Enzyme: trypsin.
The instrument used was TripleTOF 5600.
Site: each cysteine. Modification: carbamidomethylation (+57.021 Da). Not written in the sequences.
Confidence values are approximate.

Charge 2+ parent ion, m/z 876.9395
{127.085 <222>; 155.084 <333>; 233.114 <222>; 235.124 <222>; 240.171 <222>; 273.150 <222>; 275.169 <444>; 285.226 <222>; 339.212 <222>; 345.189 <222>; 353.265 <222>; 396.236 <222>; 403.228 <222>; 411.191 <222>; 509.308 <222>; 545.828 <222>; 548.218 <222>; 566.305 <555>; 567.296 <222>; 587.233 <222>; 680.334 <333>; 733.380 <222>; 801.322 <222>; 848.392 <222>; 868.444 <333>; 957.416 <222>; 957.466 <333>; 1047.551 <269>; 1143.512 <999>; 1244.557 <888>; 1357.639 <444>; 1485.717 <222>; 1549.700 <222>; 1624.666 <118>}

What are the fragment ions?
y10 1143.512; y11 1244.557; y3 275.169; y12 1357.639; b2 155.084; y7 680.334; a2 127.085; a3 240.171; y5 403.228; b5 509.308; y13 1485.717

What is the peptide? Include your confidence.
GPLQLTWNYNYGAAGK
Assignment confidence: 98%

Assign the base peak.
The peak at m/z 1143.512 comes from y10, that is, the last 10 residues (WNYNYGAAGK), charge 1+.

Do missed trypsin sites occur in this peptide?
The peptide contains none.